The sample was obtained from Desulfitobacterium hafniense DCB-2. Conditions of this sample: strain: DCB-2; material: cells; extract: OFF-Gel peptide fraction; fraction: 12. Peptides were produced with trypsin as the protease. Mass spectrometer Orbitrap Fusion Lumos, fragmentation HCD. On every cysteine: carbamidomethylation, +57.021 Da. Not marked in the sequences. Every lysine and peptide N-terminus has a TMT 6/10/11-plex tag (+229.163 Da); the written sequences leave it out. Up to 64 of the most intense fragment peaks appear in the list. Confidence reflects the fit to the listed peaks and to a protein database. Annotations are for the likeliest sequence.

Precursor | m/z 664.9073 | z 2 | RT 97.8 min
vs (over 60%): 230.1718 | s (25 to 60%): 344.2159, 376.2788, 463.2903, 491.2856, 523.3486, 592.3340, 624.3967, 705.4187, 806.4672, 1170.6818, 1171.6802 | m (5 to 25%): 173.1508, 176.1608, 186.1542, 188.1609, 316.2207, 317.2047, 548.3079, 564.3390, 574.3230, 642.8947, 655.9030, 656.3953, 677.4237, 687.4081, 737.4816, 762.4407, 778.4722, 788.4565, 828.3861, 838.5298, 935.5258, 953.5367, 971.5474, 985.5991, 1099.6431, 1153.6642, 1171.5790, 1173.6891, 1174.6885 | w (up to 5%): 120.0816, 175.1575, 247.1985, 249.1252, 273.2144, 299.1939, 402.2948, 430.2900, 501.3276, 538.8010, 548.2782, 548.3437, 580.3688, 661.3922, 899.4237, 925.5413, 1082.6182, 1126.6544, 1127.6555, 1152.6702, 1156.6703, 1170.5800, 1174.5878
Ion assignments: 376.2788 (y1 +K); 523.3486 (y2 +F); 624.3967 (y3 +T); 737.4816 (y4 +L); 838.5298 (y5 +T); 985.5991 (y6 +F); 344.2159 (b1 +N); 491.2856 (b2 +F); 592.3340 (b3 +T); 705.4187 (b4 +L); 806.4672 (b5 +T); 953.5367 (b6 +F); 574.3230 (b3-18); 687.4081 (b4-18); 788.4565 (b5-18); 935.5258 (b6-18); 316.2207 (a1); 463.2903 (a2); 564.3390 (a3); 677.4237 (a4); 778.4722 (a5); 925.5413 (a6); 655.9030 (prec-18(2+)); 656.3953 (prec-17(2+)); 249.1252 (FT internal); 120.0816 (immonium F); 230.1718 (whole tag)
Top candidate: NFTLTFK
Probability: 0.99
Could also be: none
Elemental formula: C58[13C]8H103N11[15N]2O15
Calculated monoisotopic mass: 1327.7906 Da
Intensity explained: 69%
Protein match: Peptidase M29 aminopeptidase II (Dhaf_2902, B8FYK2)
Species: Desulfitobacterium hafniense
Neutral mass: 1327.800 Da
Order not shown by the fragments: none